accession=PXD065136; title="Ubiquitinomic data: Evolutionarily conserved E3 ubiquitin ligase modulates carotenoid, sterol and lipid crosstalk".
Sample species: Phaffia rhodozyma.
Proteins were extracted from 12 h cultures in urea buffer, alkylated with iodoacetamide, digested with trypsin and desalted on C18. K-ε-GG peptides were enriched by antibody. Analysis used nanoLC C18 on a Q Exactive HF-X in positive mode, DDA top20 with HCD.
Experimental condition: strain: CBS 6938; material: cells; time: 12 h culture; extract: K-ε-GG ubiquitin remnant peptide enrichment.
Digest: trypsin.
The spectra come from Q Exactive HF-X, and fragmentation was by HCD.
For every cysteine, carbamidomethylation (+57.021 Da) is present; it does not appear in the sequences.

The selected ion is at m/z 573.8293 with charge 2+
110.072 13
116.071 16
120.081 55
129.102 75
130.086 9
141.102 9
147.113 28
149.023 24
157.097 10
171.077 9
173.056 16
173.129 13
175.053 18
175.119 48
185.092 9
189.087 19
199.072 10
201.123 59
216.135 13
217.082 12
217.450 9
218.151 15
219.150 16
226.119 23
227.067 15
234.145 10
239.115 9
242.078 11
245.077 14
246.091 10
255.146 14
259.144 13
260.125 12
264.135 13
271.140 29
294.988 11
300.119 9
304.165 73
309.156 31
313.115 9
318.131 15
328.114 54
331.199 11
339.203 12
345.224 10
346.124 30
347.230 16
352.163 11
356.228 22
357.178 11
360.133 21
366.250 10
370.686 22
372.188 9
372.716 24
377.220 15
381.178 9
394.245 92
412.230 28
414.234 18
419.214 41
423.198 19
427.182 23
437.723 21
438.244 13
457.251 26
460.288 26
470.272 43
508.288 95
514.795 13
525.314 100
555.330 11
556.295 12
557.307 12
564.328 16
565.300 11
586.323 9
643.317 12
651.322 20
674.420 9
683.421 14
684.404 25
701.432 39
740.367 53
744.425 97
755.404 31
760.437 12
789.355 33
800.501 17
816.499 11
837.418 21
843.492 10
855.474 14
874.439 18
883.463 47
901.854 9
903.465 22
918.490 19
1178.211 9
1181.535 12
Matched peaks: imm. F at 120.081; a2 at 129.102; y1-NH3 at 130.086; y1 at 147.113; b2 at 157.097; y2-H2O at 216.135; y2 at 234.145; b3 at 304.165; y3 at 331.199; y7++ at 372.716; y7 at 744.425; y8 at 843.492
Match: GVFVPTSKPSK, very strong
PTMs: none | Theoretical neutral mass: 1145.6445 Da | Precursor mass error: -0.4 ppm | Bond coverage: 6 of 10 | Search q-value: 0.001 | Protein's organism: Phaffia rhodozyma | Neutral mass: 1145.644 Da | Residues the ladder does not order: G1-V2, P5-K8